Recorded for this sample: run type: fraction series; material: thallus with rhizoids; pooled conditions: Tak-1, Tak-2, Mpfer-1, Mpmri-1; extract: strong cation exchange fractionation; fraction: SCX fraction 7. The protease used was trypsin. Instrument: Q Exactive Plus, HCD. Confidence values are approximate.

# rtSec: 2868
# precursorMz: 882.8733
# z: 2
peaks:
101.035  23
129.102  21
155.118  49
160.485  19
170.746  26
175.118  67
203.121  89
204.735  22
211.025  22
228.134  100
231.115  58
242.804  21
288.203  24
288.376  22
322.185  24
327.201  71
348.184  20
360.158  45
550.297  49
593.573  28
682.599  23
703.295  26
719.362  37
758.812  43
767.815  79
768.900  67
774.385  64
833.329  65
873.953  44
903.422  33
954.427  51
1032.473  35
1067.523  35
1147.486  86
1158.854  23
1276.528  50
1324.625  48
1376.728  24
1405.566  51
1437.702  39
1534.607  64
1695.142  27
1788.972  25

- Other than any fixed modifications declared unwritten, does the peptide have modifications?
  No, none.

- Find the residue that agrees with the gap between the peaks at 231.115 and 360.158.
  The match is glutamate (E): gap 129.043, residue mass 129.043.

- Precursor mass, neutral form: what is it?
  1763.732 Da, the result of (m/z minus 1.00728) times 2.

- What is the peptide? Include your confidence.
    VMEEEDEESHEVFR [confident]

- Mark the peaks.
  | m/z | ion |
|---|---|
| 175.118 | y1 |
| 203.121 | a2 |
| 231.115 | b2 |
| 322.185 | y2 |
| 360.158 | b3 |
| 550.297 | y4 |
| 703.295 | y11++ |
| 758.812 | y12-H2O++ |
| 767.815 | y12++ |
| 774.385 | y6 |
| 833.329 | y13++ |
| 903.422 | y7 |
| 1032.473 | y8 |
| 1147.486 | y9 |
| 1276.528 | y10 |
| 1405.566 | y11 |
| 1534.607 | y12 |

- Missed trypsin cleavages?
  No, none.